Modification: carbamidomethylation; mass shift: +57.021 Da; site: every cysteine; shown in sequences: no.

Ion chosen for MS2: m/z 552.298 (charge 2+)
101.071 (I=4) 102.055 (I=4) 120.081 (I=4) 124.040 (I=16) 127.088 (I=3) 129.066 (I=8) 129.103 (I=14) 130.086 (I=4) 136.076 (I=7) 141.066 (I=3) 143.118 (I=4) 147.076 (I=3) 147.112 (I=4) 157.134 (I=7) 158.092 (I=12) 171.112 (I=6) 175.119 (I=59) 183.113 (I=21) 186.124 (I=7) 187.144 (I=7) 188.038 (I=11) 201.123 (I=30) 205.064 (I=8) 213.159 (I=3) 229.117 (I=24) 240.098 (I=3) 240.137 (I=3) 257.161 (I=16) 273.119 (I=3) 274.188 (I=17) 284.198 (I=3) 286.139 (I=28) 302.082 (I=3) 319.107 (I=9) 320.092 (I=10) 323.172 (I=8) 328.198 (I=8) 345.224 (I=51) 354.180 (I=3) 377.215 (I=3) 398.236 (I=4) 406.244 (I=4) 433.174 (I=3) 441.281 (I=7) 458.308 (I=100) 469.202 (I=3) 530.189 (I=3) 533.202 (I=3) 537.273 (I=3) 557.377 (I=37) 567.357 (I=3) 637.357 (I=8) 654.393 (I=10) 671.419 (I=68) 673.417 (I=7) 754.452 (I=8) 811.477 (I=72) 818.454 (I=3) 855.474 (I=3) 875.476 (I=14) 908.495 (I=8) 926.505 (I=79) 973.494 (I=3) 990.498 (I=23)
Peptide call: IDGM[Oxidation]NVLAVR (secure)
Theoretical neutral mass: 1102.5805 Da
Matched intensity: 78%
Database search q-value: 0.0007
Protein: Dehydrogenase E1 component domain-containing protein (PTTT1_LOCUS30475, A0A8J9T6E4)
Protein positions: 38-47
Matched peaks:
  143.12 int(AV-28)
  158.09 y1-17
  171.11 int(AV)
  175.12 y1
  201.12 a2
  205.06 int(GM[Oxidation])
  213.16 int(VL)
  229.12 b2
  257.16 y2-17
  274.19 y2
  284.20 int(VLA)
  286.14 b3
  319.11 int(GM[Oxidation]N)
  320.09 int(DGM[Oxidation])
  328.20 y3-17
  345.22 y3
  398.24 int(NVLA)
  433.17 b4
  441.28 y4-17
  458.31 y4
  530.19 b5-17
  557.38 y5
  654.39 y6-17
  671.42 y6
  754.45 y7-64
  811.48 y8-64
  818.45 y7
  875.48 y8
  926.51 y9-64
  990.50 y9

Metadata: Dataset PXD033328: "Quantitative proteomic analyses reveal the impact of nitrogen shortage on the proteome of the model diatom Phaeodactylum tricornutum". The sample was obtained from Phaeodactylum tricornutum. 20 µg protein stacked in NuPAGE gel, in-gel trypsin digestion, tip-based strong cation exchange into 4 fractions, C18 desalting; nanoLC (Reprosil C18, 140 min gradient) on Q Exactive HF, data-dependent MS/MS. Sample conditions: strain: Pt1 CCMP2561; material: cells; time: 7 days. Proteins were proteolysed with trypsin. Mass spectrometer: Q Exactive HF. Fragmentation method: HCD.